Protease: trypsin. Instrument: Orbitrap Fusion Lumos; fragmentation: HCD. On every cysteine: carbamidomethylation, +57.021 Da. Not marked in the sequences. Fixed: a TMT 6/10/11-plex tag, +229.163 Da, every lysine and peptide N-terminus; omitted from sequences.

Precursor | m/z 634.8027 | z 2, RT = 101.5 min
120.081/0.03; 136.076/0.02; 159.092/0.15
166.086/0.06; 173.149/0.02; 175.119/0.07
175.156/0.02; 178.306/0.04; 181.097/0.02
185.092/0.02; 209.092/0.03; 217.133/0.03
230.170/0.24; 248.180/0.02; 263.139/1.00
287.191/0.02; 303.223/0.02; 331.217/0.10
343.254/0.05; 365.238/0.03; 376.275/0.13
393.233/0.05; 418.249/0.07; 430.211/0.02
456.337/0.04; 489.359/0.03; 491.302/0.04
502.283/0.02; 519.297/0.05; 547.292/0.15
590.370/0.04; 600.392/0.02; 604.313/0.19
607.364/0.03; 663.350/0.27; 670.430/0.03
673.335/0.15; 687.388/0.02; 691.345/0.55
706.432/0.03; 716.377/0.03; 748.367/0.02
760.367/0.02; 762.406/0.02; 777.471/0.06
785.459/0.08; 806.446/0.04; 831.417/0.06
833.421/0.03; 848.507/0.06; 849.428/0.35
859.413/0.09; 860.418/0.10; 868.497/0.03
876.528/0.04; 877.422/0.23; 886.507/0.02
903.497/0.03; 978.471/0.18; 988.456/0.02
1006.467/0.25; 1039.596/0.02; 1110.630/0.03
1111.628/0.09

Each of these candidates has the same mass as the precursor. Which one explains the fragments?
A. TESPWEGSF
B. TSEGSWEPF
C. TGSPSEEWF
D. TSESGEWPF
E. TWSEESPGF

(B)
How many b and y ions does each candidate match? 3 for A, 9 for B, 2 for C, 7 for D and 2 for E.

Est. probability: 0.99
Peak labels:
166.086,y1
263.139,y2
331.217,b1
418.249,b2
547.292,b3
604.313,b4
691.345,b5
877.422,b6
1006.467,b7
673.335,b5-H2O
859.413,b6-H2O
988.456,b7-H2O
303.223,a1
519.297,a3
663.350,a5
849.428,a6
978.471,a7
120.081,Imm-F
159.092,Imm-W
230.170,tag ion
860.418,b6-H2O 13C